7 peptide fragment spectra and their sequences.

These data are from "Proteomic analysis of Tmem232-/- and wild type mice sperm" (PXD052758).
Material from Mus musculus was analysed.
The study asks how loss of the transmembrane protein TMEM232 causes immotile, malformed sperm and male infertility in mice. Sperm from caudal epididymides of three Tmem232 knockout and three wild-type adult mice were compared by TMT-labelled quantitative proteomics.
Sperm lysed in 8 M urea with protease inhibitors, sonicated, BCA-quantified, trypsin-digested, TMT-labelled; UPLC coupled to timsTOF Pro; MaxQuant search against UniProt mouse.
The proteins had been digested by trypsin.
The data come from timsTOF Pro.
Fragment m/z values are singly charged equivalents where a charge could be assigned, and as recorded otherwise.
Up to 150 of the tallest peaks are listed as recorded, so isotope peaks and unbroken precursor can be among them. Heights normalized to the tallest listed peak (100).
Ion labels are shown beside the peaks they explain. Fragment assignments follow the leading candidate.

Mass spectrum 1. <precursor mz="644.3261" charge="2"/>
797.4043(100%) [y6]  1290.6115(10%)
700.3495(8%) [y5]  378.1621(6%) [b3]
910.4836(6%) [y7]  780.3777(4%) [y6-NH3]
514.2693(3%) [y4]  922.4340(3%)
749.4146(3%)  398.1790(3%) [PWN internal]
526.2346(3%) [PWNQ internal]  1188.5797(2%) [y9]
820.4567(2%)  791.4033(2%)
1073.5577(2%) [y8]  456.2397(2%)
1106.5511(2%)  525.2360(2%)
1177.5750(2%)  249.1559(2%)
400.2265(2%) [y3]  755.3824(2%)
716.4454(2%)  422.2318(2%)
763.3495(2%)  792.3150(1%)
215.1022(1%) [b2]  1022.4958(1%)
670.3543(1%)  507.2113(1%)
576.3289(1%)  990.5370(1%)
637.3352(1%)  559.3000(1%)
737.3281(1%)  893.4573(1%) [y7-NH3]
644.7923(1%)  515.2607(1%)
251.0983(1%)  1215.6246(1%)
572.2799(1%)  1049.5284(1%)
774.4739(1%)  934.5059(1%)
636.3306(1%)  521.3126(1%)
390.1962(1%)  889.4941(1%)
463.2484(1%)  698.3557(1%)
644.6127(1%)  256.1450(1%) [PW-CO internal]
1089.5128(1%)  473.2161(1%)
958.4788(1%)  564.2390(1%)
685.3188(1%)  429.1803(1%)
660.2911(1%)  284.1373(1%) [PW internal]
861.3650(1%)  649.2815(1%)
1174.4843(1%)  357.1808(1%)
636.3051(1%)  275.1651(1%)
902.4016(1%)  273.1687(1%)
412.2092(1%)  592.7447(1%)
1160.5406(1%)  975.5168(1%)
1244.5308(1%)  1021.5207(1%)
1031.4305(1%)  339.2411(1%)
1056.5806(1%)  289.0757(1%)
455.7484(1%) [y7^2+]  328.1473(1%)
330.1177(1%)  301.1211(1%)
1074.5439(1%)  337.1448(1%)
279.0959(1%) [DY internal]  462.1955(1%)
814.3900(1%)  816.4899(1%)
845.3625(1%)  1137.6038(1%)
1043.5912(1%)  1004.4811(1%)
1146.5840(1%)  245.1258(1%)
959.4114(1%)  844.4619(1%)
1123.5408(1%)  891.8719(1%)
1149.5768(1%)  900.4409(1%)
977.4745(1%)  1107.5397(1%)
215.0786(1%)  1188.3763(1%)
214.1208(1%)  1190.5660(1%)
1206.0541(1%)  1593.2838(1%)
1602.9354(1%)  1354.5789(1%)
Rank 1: VDYLPWNQPR (very high, 99%)

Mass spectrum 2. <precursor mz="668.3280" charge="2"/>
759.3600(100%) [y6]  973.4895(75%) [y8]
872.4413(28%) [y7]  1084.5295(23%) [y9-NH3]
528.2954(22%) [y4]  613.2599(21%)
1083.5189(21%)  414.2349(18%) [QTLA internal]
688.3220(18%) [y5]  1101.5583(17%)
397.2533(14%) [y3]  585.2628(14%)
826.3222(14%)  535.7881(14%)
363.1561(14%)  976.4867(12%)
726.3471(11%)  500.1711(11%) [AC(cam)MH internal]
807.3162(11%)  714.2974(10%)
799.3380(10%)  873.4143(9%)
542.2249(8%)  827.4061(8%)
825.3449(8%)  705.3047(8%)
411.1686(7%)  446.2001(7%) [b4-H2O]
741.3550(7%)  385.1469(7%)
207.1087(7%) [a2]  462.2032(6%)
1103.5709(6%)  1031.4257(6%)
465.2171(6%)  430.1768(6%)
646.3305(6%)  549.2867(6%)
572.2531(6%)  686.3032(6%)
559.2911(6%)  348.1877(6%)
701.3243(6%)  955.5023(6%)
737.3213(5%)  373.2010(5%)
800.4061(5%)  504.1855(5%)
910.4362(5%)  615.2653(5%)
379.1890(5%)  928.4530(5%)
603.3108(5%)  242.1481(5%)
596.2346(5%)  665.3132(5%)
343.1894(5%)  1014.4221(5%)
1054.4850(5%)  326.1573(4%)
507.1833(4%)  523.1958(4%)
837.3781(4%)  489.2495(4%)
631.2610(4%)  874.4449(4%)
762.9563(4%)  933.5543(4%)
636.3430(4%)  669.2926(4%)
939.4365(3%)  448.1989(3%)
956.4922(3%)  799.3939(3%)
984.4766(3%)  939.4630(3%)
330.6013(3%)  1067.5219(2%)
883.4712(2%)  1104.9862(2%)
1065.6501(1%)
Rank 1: AYQTLAC(cam)MHIK (very high, 99%)

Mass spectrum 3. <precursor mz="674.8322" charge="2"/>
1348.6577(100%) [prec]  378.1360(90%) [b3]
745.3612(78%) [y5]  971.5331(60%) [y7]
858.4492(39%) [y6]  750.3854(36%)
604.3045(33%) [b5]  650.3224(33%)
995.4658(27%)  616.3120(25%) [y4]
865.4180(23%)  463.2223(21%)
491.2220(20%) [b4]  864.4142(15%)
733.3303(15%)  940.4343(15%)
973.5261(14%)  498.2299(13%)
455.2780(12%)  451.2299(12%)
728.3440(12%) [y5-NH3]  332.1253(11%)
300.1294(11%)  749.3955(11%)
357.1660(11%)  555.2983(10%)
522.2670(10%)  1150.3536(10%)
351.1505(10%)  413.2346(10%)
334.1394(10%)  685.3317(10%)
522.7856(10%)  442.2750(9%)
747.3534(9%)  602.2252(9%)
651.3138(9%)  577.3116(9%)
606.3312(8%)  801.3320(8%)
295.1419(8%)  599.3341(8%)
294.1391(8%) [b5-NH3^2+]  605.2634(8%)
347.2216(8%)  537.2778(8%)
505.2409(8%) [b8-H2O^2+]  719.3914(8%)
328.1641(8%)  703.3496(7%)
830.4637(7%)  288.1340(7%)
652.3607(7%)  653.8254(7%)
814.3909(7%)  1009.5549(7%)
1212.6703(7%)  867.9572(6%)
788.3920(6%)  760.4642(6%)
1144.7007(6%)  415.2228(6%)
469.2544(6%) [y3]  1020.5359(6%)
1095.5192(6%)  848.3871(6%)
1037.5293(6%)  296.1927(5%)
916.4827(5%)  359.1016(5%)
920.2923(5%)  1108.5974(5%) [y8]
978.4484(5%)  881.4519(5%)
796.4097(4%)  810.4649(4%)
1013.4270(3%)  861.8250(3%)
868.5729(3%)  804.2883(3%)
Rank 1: (pyro)-QEHLIEFFFR (very high, 99%)

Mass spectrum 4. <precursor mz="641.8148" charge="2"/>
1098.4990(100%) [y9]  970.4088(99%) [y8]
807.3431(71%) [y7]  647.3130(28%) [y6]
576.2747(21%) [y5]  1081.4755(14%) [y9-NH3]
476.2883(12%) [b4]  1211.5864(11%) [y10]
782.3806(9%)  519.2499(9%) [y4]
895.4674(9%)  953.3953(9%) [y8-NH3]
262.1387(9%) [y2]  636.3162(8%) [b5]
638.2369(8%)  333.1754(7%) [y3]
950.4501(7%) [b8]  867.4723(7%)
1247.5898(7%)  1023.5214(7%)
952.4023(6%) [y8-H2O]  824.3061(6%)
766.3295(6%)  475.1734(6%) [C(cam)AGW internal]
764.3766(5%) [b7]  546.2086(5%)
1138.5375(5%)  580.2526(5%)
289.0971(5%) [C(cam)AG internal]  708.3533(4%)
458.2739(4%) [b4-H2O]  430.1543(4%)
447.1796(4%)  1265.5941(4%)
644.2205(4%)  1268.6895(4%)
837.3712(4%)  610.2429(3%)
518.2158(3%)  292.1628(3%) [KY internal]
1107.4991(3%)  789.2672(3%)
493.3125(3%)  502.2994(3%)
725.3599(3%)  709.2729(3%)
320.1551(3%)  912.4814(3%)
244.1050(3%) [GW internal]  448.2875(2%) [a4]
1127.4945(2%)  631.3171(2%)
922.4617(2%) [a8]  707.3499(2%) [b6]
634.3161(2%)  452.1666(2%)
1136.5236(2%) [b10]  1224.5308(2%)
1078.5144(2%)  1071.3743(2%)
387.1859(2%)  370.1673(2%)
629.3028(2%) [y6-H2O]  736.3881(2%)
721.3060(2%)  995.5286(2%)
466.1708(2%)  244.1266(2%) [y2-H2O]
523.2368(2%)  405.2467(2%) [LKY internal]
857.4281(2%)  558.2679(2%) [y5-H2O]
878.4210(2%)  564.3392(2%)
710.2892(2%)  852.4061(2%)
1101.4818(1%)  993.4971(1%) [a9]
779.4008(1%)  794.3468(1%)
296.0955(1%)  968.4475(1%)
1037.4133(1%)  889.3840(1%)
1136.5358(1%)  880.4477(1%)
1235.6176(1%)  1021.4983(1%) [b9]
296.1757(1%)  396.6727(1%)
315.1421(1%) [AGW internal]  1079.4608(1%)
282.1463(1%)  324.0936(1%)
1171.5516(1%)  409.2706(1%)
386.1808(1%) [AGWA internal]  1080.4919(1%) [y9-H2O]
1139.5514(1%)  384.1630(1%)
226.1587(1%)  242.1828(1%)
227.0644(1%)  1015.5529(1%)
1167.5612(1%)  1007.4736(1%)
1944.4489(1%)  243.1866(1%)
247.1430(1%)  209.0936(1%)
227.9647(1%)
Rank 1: ALKYC(cam)AGWADK (very high, 99%)

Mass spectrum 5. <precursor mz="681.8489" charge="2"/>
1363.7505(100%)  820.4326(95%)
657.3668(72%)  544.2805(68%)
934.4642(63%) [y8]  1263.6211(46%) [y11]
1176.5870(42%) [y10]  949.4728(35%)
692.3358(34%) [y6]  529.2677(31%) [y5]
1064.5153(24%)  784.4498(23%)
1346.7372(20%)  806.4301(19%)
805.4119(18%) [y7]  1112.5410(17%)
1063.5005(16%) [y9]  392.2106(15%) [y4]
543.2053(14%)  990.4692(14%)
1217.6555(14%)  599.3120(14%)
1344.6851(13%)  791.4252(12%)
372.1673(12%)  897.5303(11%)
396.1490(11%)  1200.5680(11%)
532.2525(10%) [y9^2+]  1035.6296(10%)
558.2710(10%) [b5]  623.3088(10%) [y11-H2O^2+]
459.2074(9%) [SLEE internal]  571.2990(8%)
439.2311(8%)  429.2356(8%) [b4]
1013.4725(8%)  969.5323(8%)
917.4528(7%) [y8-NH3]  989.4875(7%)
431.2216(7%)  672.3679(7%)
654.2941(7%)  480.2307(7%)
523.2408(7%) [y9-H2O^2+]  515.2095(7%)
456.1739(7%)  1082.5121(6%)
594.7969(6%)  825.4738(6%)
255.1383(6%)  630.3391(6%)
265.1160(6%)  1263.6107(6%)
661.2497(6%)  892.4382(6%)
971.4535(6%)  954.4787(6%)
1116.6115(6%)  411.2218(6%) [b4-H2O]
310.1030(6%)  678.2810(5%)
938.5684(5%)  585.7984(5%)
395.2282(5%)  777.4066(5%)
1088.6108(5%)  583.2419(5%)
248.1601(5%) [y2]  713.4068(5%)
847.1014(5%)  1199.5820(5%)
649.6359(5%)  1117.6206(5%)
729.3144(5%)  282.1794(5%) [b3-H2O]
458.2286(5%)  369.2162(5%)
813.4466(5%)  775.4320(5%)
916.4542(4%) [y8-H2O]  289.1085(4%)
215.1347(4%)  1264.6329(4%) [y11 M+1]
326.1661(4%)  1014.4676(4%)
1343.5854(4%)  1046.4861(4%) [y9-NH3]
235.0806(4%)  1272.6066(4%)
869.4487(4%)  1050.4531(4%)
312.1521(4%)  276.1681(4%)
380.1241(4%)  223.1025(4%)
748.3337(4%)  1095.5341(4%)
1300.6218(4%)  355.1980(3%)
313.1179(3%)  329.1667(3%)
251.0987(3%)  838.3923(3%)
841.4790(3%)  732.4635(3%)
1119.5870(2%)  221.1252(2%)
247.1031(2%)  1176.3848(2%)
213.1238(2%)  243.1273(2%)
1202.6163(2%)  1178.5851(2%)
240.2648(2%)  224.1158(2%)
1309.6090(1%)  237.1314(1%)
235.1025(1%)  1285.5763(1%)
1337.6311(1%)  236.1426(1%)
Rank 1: VSLEEIYHGSTK (very high, 99%)

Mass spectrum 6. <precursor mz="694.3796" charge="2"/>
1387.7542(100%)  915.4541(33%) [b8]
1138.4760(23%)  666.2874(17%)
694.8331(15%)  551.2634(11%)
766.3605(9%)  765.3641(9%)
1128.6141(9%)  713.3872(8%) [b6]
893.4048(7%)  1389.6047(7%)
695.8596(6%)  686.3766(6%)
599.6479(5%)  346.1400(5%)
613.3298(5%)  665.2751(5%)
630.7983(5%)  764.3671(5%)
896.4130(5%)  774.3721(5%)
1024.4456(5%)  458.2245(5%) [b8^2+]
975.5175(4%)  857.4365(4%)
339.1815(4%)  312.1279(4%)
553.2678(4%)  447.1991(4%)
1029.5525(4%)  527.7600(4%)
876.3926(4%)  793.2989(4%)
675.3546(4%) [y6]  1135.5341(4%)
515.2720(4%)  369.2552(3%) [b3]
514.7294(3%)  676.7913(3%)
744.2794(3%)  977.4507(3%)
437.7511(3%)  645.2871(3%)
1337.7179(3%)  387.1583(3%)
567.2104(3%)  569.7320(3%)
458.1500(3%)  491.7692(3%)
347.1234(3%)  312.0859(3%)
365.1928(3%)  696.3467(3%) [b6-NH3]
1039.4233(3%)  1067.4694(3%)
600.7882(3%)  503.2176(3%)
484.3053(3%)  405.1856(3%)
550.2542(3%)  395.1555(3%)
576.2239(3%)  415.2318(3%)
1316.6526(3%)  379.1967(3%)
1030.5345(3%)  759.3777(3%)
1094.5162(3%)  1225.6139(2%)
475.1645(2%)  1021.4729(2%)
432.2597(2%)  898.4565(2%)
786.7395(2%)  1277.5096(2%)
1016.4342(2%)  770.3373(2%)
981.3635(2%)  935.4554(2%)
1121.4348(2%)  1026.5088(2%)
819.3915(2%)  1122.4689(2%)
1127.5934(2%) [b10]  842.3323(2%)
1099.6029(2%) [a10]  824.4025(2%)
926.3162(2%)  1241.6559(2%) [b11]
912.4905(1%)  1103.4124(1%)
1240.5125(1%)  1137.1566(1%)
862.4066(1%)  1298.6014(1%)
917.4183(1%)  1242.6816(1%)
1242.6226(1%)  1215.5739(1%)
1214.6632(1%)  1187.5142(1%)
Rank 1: RVLNTESDLVNK (high, 90%)

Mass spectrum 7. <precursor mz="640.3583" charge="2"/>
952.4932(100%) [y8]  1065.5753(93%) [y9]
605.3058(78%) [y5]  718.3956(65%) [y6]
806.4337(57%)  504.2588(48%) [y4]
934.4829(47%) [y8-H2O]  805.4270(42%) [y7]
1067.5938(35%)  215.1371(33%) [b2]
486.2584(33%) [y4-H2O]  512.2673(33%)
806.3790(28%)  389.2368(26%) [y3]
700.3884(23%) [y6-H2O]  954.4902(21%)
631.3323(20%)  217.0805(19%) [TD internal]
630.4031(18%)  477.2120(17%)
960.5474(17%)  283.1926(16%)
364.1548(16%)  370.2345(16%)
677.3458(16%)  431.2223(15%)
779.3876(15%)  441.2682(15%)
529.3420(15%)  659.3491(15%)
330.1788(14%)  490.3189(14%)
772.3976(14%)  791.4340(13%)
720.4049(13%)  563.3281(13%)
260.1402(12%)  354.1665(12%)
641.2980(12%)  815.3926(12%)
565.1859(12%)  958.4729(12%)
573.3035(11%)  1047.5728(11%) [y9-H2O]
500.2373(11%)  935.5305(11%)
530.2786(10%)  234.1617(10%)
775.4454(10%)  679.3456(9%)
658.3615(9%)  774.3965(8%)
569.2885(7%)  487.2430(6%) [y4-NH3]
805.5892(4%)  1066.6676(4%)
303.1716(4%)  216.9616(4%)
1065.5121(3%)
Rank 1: TILFSLTDLEK (very high, 99%)